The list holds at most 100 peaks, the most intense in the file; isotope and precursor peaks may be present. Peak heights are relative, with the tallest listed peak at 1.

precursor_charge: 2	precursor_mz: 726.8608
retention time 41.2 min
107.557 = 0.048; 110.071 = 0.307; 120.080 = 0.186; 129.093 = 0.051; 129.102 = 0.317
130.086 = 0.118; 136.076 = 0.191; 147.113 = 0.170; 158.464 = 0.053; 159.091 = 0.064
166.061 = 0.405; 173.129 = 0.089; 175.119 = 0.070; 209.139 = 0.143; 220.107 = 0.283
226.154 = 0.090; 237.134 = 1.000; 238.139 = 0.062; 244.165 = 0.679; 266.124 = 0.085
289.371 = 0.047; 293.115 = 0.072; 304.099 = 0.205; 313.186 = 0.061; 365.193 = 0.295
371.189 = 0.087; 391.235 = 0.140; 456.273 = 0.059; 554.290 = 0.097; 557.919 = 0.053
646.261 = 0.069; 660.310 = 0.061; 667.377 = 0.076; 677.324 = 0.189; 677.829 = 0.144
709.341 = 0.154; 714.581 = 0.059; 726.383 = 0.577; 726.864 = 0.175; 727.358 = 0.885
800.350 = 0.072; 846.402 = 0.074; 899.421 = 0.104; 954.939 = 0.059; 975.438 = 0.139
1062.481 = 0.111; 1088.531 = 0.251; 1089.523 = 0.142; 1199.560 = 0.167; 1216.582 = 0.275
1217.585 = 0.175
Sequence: VHQLEYEYFPK
Estimated probability: 0.99
Monoisotopic mass: 1451.7085 Da
Share of listed intensity explained: 62%
Backbone bonds with an ion: 9 of 10
Observed mass: 1451.707 Da
Order not fixed by the main ion series: Y6-E7
Peak identities: 237.13 b2 | 244.17 y2 | 129.10 y1-H2O | 110.07 imm(H) | 365.19 b3 | 1216.58 y9 | 1088.53 y8 | 136.08 imm(Y) | 677.32 y10^2+ | 120.08 imm(F) | 1217.59 y9 M+1 | 726.86 parent^2+ | 147.11 y1 | 1199.56 y9-NH3 | 677.83 y10^2+ M+1 | 209.14 a2 | 391.24 y3 | 975.44 y7 | 130.09 y1-NH3 | 1062.48 b8 | 899.42 b7 | 554.29 y4 | 226.15 y2-H2O | 371.19 internal-QLE | 266.12 internal-HQ | 846.40 y6 | 293.12 internal-EY | 238.14 b2 M+1

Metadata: The analysed material came from Maribacter sp. MAR_2009_72. Sample conditions: strain: MAR_2009_72 (DSM 29384); material: cells; medium: HaHa_100V with 0.3 g/L casamino acids; treatment: galactose; dose: 2 g/L; time: harvest at OD600 0.25. Protease used: trypsin. MS/MS on Q Exactive HF, fragmentation by HCD.